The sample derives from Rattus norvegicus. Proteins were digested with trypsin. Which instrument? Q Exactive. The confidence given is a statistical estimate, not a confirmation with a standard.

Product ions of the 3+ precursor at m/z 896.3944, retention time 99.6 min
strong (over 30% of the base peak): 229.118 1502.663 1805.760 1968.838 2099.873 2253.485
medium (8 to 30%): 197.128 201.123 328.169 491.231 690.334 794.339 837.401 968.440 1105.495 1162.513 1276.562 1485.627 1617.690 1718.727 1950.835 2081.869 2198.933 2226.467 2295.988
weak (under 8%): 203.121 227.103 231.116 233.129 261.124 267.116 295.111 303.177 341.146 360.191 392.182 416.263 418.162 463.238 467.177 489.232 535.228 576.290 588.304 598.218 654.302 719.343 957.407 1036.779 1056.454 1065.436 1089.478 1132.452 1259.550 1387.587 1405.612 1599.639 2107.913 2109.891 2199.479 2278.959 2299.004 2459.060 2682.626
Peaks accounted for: y2 +QR (303.177), y3 +I (416.263), y4 +C(cam) (576.290), y5 +N (690.334), y6 +F (837.401), y7 +M (968.440), y8 +H (1105.495), y9 +G (1162.513), y10 +N (1276.562), y11 +E (1405.612), y12 +P (1502.663), y13 +D (1617.690), y14 +T (1718.727), y15 +S (1805.760), y16 +Y (1968.838), y17 +M (2099.873), y18 +V (2198.933), y19 +P (2295.988), y20 +Y (2459.060), b2 +VE (229.118), b3 +Y (392.182), b4 +P (489.232), b5 +V (588.304), b6 +M (719.343), b18^2+ (1056.454), y10-NH3 (1259.550), y11-H2O (1387.587), y12-NH3 (1485.627), y16-H2O (1950.835), y17-H2O (2081.869), y19-NH3 (2278.959), a2 (201.123), int PV (197.128), int VM-CO (203.121), int PE (227.103), int VM (231.116), int YP-CO (233.129), int YP (261.124), int MY-CO (267.116), int MY (295.111), int PVM (328.169), int PEN (341.146), int YPV (360.191), int YSTD (467.177), int YPVM (491.231), int PENGH (535.228)
Candidate sequences:
* VEYPVMYSTDPENGHMFNC(cam)IQR, 0.99
PTMs: carbamidomethylation on C19
Formula: C116H171N31O37S3
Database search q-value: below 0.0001
Taxon: Rattus norvegicus
Precursor neutral mass: 2686.161 Da
Order taken from the database: V1-E2, Q21-R22